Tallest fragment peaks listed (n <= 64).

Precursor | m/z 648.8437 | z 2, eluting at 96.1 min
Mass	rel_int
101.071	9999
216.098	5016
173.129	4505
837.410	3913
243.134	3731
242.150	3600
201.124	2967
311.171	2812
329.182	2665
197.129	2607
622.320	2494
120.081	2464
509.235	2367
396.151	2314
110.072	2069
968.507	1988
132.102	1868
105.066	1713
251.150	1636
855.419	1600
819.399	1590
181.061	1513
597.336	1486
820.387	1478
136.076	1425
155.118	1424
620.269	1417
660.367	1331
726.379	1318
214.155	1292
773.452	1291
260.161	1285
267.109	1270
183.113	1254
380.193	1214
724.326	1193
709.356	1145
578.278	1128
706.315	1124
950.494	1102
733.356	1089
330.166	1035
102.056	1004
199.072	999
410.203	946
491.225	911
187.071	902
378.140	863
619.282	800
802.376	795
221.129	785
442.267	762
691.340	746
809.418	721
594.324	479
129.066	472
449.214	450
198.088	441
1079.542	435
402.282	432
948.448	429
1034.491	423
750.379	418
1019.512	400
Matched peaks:
101.071  Imm-Q
102.056  Imm-E
110.072  Imm-H
132.102  y1
173.129  a2
183.113  b2-H2O
198.088  int(SQ-H2O)
201.124  b2
216.098  int(SQ)
242.150  y2-H2O
243.134  y2-NH3
251.150  int(HL)
260.161  y2
267.109  int(EH)
311.171  b3-H2O
329.182  b3
330.166  y3-NH3
378.140  int(EEH-H2O)
380.193  int(EHL)
396.151  int(EEH)
410.203  b7-H2O 2+
442.267  b4
509.235  int(LEEH)
597.336  y5
709.356  y6-NH3
726.379  y6
809.418  a7
819.399  b7-H2O
820.387  b7-NH3
837.410  b7
855.419  y7
950.494  b8
968.507  y8
1019.512  b9-H2O
1079.542  y9-NH3
Top hit: LSQLEEHLSQL
Chance of being right: 99%
Alternative assignments: none found
PTMs: none
Monoisotopic mass: 1295.6721 Da
Precursor mass error: +0.6 ppm
Matched intensity: 69%
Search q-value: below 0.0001
From protein: Nuclear mitotic apparatus protein 1 (NUMA1, Q14980)
Protein's organism: Homo sapiens
Observed mass: 1295.673 Da
Termini: one end was not made by the enzyme
Order taken from the database: L1-S2

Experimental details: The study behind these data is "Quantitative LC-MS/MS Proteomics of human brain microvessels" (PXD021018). Organism(s): Homo sapiens. Recorded for this sample: material: brain microvessels; extract: tryptic peptides (FASP). Digestion: trypsin. MS/MS on Q Exactive HF, fragmentation by HCD.